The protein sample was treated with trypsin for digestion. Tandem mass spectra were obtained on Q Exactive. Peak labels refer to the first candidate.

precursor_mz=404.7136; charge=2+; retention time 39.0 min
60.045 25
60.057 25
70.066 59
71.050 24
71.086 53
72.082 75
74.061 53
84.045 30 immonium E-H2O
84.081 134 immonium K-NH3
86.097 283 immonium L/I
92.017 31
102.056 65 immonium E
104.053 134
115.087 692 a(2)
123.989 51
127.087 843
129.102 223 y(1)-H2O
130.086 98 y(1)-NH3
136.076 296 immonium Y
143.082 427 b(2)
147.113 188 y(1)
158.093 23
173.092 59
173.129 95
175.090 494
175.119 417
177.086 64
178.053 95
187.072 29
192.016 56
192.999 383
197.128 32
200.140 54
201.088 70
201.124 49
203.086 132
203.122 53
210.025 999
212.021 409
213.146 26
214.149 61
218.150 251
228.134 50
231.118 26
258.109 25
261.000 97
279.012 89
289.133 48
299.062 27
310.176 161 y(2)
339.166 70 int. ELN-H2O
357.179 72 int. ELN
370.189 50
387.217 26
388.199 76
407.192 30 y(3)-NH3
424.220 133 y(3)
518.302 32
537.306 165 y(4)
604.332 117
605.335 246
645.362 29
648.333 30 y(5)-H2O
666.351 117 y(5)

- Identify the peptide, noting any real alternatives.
  AAELNYK (confidence 0.99)

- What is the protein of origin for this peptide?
  Type VI secretion system contractile sheath large subunit (PA1658, Q9I367), residues 377 to 383.

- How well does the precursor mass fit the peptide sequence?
  m/z calculated: 404.7136. Resulting error: 0.0 ppm.

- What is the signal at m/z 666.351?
  m/z 666.351 is y(5): the last 5 residues (ELNYK), charge 1+.